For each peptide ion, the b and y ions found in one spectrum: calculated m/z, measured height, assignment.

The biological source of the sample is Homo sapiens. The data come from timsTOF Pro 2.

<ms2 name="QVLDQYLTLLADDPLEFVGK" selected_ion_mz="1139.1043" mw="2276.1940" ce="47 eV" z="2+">
<mass>303.203 579.314 860.451 1074.583 1090.542 1203.626 1417.757 1530.841</mass>
<y>1.00 0.12 0.24 0.55 0.29 0.12 0.13 0.12</y>
<label>"y3" "y5" "b7" "b9" "y10" "y11" "y13" "y14"</label>
</ms2>

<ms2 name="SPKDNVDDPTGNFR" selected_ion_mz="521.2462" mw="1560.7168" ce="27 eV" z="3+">
<mass>322.187 346.180 378.680 428.214 436.193 493.252 542.257 594.299 641.325 691.352 756.352 806.379 871.379 1240.544</mass>
<y>0.28 0.24 0.06 0.36 0.34 0.51 1.00 0.60 0.28 0.55 0.37 0.05 0.19 0.07</y>
<label>"y2" "y6++" "b7++" "b4" "b8++" "y4" "b5" "y5" "b6" "y6" "b7" "y7" "b8" "b12"</label>
</ms2>

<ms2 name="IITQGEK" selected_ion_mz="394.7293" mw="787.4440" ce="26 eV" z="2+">
<mass>276.155 333.177 461.235 562.283 675.367</mass>
<y>0.18 0.51 0.44 1.00 0.27</y>
<label>"y2" "y3" "y4" "y5" "y6"</label>
</ms2>

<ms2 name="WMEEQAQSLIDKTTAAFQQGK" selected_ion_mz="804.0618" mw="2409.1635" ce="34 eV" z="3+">
<mass>318.127 332.193 447.170 460.251 540.296 576.212 597.809 607.320 654.351 678.357 710.893 749.394 754.409 775.308 780.872 818.439 831.396 850.442 853.957 903.367 917.987 951.489 982.508 1047.029 1079.584 1112.549 1194.611 1216.567 1307.695</mass>
<y>0.33 0.26 0.42 0.26 0.19 0.24 0.18 0.12 0.25 0.15 0.06 0.29 0.13 0.12 0.51 0.43 0.11 0.24 0.19 0.12 0.25 0.14 0.55 1.00 0.05 0.37 0.05 0.18 0.05</y>
<label>"b2" "y3" "b3" "y4" "y10++" "b4" "y11++" "y5" "y12++" "y6" "y13++" "y7" "y14++" "b6" "b13++" "y15++" "b14++" "y8" "y16++" "b7" "y17++" "y9" "y18++" "y19++" "y10" "y20++" "y11" "b10" "y12"</label>
</ms2>

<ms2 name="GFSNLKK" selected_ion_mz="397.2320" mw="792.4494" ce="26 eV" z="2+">
<mass>205.097 275.208 388.292 406.172 502.335 519.256 589.367</mass>
<y>0.23 0.47 0.06 0.25 0.37 0.20 1.00</y>
<label>"b2" "y2" "y3" "b4" "y4" "b5" "y5"</label>
</ms2>

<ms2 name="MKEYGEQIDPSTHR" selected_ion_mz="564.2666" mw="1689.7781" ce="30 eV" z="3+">
<mass>299.159 312.178 356.672 369.660 389.185 413.214 413.226 477.244 500.258 552.249 570.276 597.310 609.270 651.807 712.337 738.313 825.421 866.371 1094.482 1139.544 1431.650</mass>
<y>0.18 0.08 0.18 0.05 0.15 0.04 0.07 0.14 0.28 0.04 0.12 1.00 0.08 0.07 0.16 0.07 0.09 0.09 0.10 0.04 0.02</y>
<label>"y5++" "y2" "y6++" "b6++" "b3" "y7++" "y3" "y8++" "y4" "b4" "y10++" "y5" "b5" "y11++" "y6" "b6" "y7" "b7" "b9" "y10" "y12"</label>
</ms2>

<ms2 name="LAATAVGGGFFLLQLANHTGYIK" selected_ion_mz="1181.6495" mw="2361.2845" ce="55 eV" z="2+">
<mass>428.250 480.282 527.319 581.329 718.388 832.431 845.452 903.468 992.520 1144.611 1218.688 1257.695 1346.747 1370.779 1459.831</mass>
<y>0.26 0.47 0.67 0.67 0.53 0.84 0.47 0.23 1.00 0.23 0.53 0.72 0.53 0.23 0.65</y>
<label>"b5" "y4" "b6" "y5" "y6" "y7" "b10" "y8" "b11" "y10" "b13" "y11" "b14" "y12" "b15"</label>
</ms2>

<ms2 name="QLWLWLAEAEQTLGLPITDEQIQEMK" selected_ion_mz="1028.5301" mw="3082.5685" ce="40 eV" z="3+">
<mass>535.254 541.313 648.339 666.329 722.871 840.477 1020.467 1040.556 1121.514 1331.651 1614.841</mass>
<y>0.80 0.57 1.00 0.82 0.20 0.75 0.23 0.84 0.21 0.91 0.45</y>
<label>"y4" "b4" "y5" "y11++" "y12++" "b6" "y8" "b8" "y9" "y11" "y14"</label>
</ms2>

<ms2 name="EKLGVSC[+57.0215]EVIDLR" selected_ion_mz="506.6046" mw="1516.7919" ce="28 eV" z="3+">
<mass>258.145 288.203 403.230 516.314 574.292 615.382 615.805 744.425 903.424 1090.556</mass>
<y>0.44 0.44 0.62 1.00 0.43 0.41 0.55 0.30 0.25 0.31</y>
<label>"b2" "y2" "y3" "y4" "y10++" "y5" "b11++" "y6" "b8" "y9"</label>
</ms2>

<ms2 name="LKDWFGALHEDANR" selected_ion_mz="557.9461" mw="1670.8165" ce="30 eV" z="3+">
<mass>242.186 360.199 371.167 466.255 475.226 491.739 565.273 604.269 658.313 715.826 741.327 854.411 982.470 1129.538</mass>
<y>0.31 0.65 0.80 0.13 0.26 0.49 1.00 0.71 0.34 0.52 0.51 0.84 0.13 0.28</y>
<label>"b2" "y3" "y6++" "b8++" "y4" "y9++" "y10++" "y5" "y11++" "y12++" "y6" "y7" "y9" "y10"</label>
</ms2>

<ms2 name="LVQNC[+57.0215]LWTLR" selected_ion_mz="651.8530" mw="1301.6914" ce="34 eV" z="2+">
<mass>213.160 288.203 341.218 389.251 455.261 575.330 615.292 688.414 728.376 848.445 962.488 1090.546 1189.615</mass>
<y>0.30 0.34 0.23 0.89 0.30 1.00 0.33 0.52 0.16 0.71 0.74 0.71 0.11</y>
<label>"b2" "y2" "b3" "y3" "b4" "y4" "b5" "y5" "b6" "y6" "y7" "y8" "y9"</label>
</ms2>